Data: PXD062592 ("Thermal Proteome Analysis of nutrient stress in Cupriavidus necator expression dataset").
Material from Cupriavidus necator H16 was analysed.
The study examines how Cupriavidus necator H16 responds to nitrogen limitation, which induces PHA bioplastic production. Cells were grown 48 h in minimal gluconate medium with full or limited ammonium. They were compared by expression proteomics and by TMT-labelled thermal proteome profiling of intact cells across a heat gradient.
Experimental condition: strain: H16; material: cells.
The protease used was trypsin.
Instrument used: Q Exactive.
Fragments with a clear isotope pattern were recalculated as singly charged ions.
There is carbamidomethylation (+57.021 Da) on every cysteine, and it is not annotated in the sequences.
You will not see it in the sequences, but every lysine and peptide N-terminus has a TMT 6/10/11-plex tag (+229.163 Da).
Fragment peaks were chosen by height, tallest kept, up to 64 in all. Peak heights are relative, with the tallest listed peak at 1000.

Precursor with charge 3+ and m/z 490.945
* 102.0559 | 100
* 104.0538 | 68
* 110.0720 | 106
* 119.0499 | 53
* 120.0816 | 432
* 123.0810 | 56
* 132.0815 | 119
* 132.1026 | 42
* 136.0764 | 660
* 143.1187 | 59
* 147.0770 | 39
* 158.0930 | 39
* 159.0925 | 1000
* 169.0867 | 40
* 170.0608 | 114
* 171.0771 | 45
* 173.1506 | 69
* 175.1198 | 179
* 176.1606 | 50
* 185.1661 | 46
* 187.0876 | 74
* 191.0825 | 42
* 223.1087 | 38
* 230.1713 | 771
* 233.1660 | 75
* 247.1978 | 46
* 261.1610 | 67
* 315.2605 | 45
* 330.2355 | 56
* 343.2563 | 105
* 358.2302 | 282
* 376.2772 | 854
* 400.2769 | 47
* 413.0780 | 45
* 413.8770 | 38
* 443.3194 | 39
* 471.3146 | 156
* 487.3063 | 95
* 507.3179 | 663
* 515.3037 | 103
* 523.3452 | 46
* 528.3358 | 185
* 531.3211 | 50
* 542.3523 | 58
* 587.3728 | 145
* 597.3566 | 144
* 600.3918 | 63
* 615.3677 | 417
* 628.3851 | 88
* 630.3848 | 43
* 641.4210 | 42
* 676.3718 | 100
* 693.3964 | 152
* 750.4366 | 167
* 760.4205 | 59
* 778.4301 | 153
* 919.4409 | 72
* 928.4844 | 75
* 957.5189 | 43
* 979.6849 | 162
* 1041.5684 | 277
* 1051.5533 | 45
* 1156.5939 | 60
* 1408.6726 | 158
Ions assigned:
104.0538  immonium M
136.0764  immonium Y
159.0925  immonium W
230.1713  tag ion
330.2355  a1
358.2302  b1
376.2772  y1
443.3194  a2
471.3146  b2
507.3179  y2
528.3358  b3
587.3728  a4
597.3566  b4-H2O
615.3677  b4
676.3718  y3-NH3
693.3964  y3
750.4366  a5
760.4205  b5-H2O
778.4301  b5
Hits:
- QIGSYWMK: high
Intensity explained: 62%; Bond coverage: 7 of 7; Source protein: EF-hand domain-containing protein (H16_B1628, Q0K0R1)